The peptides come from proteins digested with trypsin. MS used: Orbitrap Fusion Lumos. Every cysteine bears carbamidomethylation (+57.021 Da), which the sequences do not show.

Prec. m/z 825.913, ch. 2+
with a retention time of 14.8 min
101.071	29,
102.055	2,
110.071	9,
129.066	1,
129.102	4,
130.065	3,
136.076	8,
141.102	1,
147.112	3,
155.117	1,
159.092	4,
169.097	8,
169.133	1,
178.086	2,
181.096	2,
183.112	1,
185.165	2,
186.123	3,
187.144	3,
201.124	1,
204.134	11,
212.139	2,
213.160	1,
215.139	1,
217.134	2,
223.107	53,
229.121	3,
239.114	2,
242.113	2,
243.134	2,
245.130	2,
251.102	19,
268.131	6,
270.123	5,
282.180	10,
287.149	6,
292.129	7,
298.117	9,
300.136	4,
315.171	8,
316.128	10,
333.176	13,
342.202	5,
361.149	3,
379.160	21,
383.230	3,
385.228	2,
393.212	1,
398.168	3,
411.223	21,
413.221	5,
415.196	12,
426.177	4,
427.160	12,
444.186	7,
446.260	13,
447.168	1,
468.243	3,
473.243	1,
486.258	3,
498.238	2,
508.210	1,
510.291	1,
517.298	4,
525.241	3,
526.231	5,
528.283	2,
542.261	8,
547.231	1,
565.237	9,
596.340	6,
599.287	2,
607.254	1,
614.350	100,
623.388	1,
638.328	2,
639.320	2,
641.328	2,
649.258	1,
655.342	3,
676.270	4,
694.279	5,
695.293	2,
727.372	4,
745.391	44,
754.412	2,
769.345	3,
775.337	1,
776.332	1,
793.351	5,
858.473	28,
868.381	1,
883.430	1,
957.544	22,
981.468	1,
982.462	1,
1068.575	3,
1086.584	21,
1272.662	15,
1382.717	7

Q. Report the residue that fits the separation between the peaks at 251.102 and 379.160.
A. The difference is 128.058, which corresponds to glutamine (Q), residue mass 128.059.

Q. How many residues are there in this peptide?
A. The peptide has 14 residues.

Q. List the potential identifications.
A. SYQWEVIMPALEGK (0.99)

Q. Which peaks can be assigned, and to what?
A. y1 at 147.112; y2 at 204.134; y3 at 333.176; y4 at 446.260; y5 at 517.298; y6 at 614.350; y7 at 745.391; y8 at 858.473; y9 at 957.544; y10 at 1086.584; y11 at 1272.662; b2 at 251.102; b3 at 379.160; b4 at 565.237; b5 at 694.279; b6 at 793.351; y1-H2O at 129.102; y2-H2O at 186.123; y6-H2O at 596.340; y10-H2O at 1068.575; y12-H2O at 1382.717; b3-H2O at 361.149; b4-H2O at 547.231; b5-H2O at 676.270; b6-H2O at 775.337; a2 at 223.107; int PA-CO at 141.102; int PA at 169.097; int VI-CO at 185.165; int VI at 213.160; int LE-CO at 215.139; int IM-CO at 217.134; int LE at 243.134; int IM at 245.130; int PAL at 282.180; int YQ at 292.129; int WE-H2O at 298.117; int MPA at 300.136; int WE at 316.128; int EVI at 342.202; int PALE at 411.223; int IMPA at 413.221; int WEV at 415.196; int QWE-H2O at 426.177; int QWE at 444.186; int PALEG at 468.243; int EVIM at 473.243; int WEVI at 528.283; int YQWE at 607.254; imm. Q at 101.071; imm. E at 102.055; imm. Y at 136.076; imm. W at 159.092

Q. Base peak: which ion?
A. m/z 614.350 represents y6, namely the last 6 residues (PALEGK), charge 1+.

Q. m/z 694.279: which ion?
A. mz=694.279; ion=b5; description=the first 5 residues (SYQWE), charge 1+